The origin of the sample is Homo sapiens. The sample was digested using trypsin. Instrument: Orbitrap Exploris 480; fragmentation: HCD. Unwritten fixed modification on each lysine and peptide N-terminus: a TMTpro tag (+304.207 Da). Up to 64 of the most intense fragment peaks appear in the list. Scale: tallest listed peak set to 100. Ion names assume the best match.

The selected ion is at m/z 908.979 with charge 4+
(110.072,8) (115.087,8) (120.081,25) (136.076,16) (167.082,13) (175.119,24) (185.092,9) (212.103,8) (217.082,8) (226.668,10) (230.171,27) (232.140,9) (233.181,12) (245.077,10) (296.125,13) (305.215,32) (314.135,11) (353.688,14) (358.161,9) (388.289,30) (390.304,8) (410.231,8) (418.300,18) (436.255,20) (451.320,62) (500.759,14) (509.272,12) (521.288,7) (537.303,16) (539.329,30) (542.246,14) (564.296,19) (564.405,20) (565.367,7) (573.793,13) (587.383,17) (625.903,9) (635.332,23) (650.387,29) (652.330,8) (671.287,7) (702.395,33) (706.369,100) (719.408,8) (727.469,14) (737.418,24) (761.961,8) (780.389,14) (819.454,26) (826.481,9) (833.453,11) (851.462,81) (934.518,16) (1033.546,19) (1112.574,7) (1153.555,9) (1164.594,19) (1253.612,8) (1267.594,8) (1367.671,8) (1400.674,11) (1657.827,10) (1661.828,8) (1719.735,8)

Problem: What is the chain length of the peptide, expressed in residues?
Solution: 23 residues.

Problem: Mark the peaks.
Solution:
immonium Y	136.076
int. PSE-H2O	296.125
tag ion	305.215
int. PSE	314.135
int. ELD	358.161
b1	436.255
y1	451.320
b2	537.303
int. PSELD	542.246
y2	564.405
b3	650.387
int. PSELDE	671.287
b4-H2O	719.408
y3	727.469
b4	737.418
y7²⁺	761.961
y8²⁺	826.481
b5-H2O	833.453
b5	851.462
y10²⁺	934.518
b8	1164.594

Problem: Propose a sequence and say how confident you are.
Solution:
1. MTLSNPSELDELMSEEAYEKYIK [0.99]

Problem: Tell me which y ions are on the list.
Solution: y1, y2, y3, y7, y8 and y10.